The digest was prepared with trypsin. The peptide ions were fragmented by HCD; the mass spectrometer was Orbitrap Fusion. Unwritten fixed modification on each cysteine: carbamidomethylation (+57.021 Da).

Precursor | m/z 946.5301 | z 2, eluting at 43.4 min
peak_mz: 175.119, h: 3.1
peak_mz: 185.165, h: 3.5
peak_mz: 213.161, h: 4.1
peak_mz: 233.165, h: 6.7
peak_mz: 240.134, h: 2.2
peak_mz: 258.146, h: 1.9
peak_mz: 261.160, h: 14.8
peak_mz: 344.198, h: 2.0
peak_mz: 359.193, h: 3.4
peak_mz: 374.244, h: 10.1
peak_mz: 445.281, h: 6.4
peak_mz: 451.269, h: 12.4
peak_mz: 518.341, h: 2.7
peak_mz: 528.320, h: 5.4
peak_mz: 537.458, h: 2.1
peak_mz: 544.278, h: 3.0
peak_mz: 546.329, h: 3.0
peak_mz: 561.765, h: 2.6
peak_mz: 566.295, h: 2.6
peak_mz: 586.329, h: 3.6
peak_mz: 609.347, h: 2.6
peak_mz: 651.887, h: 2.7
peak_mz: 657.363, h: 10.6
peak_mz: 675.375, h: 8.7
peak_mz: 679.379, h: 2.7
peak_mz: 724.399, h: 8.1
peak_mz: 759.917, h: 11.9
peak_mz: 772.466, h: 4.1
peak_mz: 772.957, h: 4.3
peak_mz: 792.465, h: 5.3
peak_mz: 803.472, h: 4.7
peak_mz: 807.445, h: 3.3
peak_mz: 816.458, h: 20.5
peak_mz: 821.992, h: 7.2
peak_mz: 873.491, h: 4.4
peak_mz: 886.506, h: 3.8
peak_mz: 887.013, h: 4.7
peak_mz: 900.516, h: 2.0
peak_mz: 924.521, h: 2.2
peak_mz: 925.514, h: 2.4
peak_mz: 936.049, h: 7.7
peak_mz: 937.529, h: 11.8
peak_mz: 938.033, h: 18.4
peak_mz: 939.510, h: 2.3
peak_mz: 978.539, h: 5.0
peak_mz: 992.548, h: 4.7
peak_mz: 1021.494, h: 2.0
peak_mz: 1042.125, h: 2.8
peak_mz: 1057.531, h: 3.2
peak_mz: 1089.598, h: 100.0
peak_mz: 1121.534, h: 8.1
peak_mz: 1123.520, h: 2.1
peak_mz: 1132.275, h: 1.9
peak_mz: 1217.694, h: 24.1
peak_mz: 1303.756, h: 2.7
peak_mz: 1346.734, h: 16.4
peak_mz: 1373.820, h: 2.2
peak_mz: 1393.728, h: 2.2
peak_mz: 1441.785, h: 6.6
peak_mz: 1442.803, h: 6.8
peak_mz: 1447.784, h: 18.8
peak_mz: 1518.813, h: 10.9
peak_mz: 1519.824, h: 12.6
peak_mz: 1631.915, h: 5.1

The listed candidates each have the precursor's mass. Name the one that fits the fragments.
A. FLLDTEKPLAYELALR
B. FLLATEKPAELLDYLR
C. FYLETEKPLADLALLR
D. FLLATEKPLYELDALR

Choose B, FLLATEKPAELLDYLR.

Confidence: 99%
What each peak is: 1089.598 (y9) | 1217.694 (y10) | 816.458 (y14++) | 1447.784 (y12) | 938.033 (precursor-H2O++ M+1) | 1346.734 (y11) | 261.160 (b2) | 1519.824 (y13 M+1) | 451.269 (y3) | 759.917 (y13++) | 937.529 (precursor-H2O++) | 1518.813 (y13) | 657.363 (b6-H2O) | 374.244 (b3) | 675.375 (b6) | 724.399 (y12++) | 233.165 (a2) | 1441.785 (b13) | 445.281 (b4) | 528.320 (b5-H2O) | 792.465 (y6) | 1631.915 (y14) | 992.548 (y8) | 803.472 (b7) | 359.193 (internal-TEK) | 807.445 (y14-H2O++) | 175.119 (y1) | 546.329 (b5) | 679.379 (y5) | 566.295 (y4) | 609.347 (y10++) | 240.134 (internal-EK-H2O) | 900.516 (b8) | 258.146 (internal-EK)